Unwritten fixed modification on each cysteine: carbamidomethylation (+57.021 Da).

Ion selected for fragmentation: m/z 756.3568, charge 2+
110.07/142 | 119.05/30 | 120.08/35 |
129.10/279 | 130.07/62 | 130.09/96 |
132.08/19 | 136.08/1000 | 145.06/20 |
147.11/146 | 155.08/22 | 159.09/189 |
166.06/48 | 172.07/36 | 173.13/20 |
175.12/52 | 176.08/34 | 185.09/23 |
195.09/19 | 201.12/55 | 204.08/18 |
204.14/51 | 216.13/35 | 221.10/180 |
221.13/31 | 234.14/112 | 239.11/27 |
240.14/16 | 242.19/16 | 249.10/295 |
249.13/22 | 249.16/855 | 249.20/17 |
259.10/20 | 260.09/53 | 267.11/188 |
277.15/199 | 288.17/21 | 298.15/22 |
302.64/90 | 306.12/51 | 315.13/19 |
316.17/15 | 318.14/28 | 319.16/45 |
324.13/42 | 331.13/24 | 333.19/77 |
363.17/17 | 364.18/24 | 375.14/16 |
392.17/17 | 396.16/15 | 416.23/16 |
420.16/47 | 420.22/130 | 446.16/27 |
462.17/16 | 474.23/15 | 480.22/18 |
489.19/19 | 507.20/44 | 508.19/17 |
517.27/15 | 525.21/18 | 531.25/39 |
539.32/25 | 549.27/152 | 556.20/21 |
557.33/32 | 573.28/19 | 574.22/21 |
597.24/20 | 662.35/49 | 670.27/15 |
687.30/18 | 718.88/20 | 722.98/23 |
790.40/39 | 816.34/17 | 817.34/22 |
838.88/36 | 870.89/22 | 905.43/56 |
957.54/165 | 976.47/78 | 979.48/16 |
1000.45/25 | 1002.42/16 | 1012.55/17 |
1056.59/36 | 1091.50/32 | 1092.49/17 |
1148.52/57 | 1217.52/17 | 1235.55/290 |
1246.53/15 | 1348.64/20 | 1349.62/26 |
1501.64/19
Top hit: YLSGDADQIEWSK
Est. probability: 0.99
Next best: -
Mods: none
Calculated mass: 1510.6940 Da
Mass error: +3.3 ppm
Backbone bonds with an ion: 12 of 12
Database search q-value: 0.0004
Protein: UTP--glucose-1-phosphate uridylyltransferase (LOC100830469, I1ISL8)
Residues: 42-54
Precursor neutral mass: 1510.699 Da
Order not shown by the fragments: none
Matched peaks: immonium Y (136.08), a2 (249.16), y11 (1235.55), y1-18 (129.10), b2 (277.15), immonium W (159.09), y4 (549.27), y1 (147.11), y3 (420.22), y2 (234.14), y1-17 (130.09), y8 (976.47), y10 (1148.52), y7 (905.43), internal LS (201.12), internal SGD (260.09), y5 (662.35), y6 (790.40), y4-18 (531.25), y2-18 (216.13), y9 (1091.50), b3 (364.18), internal SGDA (331.13), y12 (1348.64), internal SG (145.06), internal LS-28 (173.13), internal ADQ (315.13), b10 (1092.49)

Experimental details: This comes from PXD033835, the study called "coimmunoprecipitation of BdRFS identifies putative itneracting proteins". The sample was sourced from Brachypodium distachyon. Recorded for this sample: material: leaf; health: healthy; extract: co-immunoprecipitation eluate, in-gel trypsin digest. The protease used was trypsin. Recorded with HCD fragmentation (instrument: Q Exactive HF).